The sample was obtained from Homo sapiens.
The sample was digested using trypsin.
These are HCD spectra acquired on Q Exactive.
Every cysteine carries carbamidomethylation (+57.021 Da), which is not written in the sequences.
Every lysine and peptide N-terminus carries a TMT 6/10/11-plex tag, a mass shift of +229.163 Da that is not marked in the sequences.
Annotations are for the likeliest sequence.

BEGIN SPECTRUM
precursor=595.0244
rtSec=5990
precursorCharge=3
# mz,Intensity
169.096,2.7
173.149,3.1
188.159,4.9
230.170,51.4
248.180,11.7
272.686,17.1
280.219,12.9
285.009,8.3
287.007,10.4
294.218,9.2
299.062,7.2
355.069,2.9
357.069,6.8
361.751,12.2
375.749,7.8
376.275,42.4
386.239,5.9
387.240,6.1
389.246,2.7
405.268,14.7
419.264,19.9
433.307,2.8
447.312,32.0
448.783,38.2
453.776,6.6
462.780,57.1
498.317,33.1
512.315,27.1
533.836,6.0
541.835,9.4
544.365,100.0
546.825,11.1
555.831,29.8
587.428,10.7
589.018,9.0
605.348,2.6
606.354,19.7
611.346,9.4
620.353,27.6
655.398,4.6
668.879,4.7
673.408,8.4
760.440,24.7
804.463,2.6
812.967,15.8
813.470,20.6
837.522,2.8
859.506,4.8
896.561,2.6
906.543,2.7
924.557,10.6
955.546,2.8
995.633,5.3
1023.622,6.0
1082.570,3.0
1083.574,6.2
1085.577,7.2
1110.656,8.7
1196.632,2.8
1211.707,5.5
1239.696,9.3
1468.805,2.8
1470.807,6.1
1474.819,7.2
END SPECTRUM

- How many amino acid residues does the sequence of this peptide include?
  Residue count: 10.

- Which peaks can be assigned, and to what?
  169.096 [internal PA] | 230.170 [intact tag] | 272.686 [y3++] | 294.218 [b1++] | 375.749 [b2++] | 376.275 [y1] | 419.264 [b3++] | 447.312 [y2] | 453.776 [b4-H2O++] | 462.780 [b4++] | 512.315 [b5++] | 544.365 [y3] | 546.825 [b6-H2O++] | 555.831 [b6++] | 587.428 [b1] | 589.018 [precursor-H2O+++] | 611.346 [b7-H2O++] | 620.353 [b7++] | 655.398 [y4-H2O] | 668.879 [b8++] | 673.408 [y4] | 760.440 [y5] | 837.522 [b3] | 859.506 [y6] | 896.561 [a4] | 906.543 [b4-H2O] | 924.557 [b4] | 995.633 [a5] | 1023.622 [b5] | 1110.656 [b6] | 1196.632 [y9] | 1211.707 [a7] | 1239.696 [b7]

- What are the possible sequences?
  KYSSVSEPAK
Est. probability: 99%

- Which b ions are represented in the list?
  b1, b2, b3, b4, b5, b6, b7 and b8.

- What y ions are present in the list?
  y1, y2, y3, y4, y5, y6 and y9.